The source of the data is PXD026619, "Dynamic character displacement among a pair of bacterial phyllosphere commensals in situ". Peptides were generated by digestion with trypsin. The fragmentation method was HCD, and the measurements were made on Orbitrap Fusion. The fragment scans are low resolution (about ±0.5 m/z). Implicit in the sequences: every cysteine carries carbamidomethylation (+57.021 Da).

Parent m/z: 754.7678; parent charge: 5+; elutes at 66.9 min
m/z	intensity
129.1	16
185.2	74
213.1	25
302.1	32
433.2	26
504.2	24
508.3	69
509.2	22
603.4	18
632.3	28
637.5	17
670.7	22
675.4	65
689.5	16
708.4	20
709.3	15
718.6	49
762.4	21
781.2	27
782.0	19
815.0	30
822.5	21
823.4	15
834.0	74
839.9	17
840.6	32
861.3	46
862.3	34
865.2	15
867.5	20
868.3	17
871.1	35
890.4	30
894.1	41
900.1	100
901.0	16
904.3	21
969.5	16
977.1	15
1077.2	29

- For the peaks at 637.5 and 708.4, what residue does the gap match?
  The separation is 70.9, consistent with alanine (A) at residue mass 71.0.

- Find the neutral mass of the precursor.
  It is 3768.803 Da, since (m/z − 1.00728) × 5 gives that value.

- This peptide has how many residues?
  Its length is 36 residues.

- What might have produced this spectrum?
  VIPGFMAQGGDPTGTGMSGSDKPNLKQEFNAEPHVR
Assignment confidence: 0.99

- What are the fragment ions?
  m/z 185.2: a(2)
m/z 213.1: b(2)
m/z 508.3: y(4)
m/z 509.2: y(4) isotope
m/z 637.5: y(5)
m/z 689.5: y(18) 3+
m/z 708.4: y(6)
m/z 718.6: y(19) 3+
m/z 762.4: y(20) 3+
m/z 781.2: y(21) 3+
m/z 815.0: y(22) 3+
m/z 822.5: y(7)
m/z 834.0: y(23) 3+
m/z 839.9: y(14) 2+
m/z 867.5: y(24) 3+
m/z 900.1: y(25) 3+
m/z 904.3: y(15) 2+
m/z 969.5: y(8)
m/z 1077.2: y(19) 2+